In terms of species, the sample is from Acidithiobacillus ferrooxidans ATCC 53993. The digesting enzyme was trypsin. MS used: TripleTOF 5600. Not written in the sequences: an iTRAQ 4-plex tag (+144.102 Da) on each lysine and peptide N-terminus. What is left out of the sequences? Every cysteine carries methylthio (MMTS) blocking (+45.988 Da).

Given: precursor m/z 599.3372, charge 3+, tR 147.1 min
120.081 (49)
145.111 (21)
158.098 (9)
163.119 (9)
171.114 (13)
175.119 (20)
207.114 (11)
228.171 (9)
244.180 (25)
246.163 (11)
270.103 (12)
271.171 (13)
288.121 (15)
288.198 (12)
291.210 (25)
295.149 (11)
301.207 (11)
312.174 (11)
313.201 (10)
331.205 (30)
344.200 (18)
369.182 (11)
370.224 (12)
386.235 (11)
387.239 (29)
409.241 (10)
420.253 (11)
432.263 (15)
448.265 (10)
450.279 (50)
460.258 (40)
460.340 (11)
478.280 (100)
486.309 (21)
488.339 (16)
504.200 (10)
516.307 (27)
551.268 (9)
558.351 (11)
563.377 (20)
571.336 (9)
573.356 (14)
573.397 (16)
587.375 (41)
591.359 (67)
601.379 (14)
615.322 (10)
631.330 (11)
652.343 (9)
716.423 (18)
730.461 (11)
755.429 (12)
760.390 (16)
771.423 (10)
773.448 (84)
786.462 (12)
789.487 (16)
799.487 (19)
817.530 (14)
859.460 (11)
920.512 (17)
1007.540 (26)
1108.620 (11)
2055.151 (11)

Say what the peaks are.
- y1 +R, 175.119
- y2 +L, 288.198
- y6, 716.423
- y7 +G, 773.448
- y8 +F, 920.512
- y9 +S, 1007.540
- y10 +T, 1108.620
- b1 +V, 244.180
- b2 +S, 331.205
- b3 +F, 478.280
- b4 +L, 591.359
- y7-H2O, 755.429
- b2-H2O, 313.201
- b4-H2O, 573.356
- a3, 450.279
- Imm-F, 120.081

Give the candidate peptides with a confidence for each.
1. VSFLPTSFGETVVLR (0.99)

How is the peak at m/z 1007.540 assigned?
Identity of m/z 1007.540: y9 - the last 9 residues (SFGETVVLR), charge 1+.

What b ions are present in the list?
b1, b2, b3 and b4.